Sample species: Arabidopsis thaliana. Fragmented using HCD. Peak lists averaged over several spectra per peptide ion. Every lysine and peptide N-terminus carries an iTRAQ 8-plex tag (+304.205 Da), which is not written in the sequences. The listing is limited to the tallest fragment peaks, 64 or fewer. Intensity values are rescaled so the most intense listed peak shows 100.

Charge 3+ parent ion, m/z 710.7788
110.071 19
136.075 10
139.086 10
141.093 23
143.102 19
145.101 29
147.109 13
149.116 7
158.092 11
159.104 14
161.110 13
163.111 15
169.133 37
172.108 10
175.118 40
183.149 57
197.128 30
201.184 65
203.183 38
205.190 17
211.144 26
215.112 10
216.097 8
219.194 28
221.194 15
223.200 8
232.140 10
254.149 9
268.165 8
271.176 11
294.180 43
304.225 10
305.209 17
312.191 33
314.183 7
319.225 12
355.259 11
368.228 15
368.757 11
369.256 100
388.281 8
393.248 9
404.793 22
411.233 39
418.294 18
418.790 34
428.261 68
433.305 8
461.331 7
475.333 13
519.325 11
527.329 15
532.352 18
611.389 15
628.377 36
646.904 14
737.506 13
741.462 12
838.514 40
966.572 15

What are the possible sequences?
KVLNTGAPITVPVGR
Assignment confidence: 99%
Close rivals: none in contention

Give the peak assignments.
175.118 = y1, 232.140 = y2, 428.261 = y4, 527.329 = y5, 628.377 = y6, 741.462 = y7, 838.514 = y8, 966.572 = y10, 737.506 = b1, 369.256 = b1^2+, 418.790 = b2^2+, 475.333 = b3^2+, 532.352 = b4^2+, 611.389 = b6^2+, 646.904 = b7^2+, 158.092 = y1-NH3, 215.112 = y2-NH3, 314.183 = y3-NH3, 411.233 = y4-NH3, 254.149 = int(PVG), 294.180 = int(PIT-H2O), 312.191 = int(PIT), 305.209 = intact tag

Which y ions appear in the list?
y1, y2, y4, y5, y6, y7, y8 and y10.

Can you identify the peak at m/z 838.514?
For m/z 838.514, the assignment is y8: the last 8 residues (PITVPVGR), charge 1+.

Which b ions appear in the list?
b1, b2, b3, b4, b6 and b7.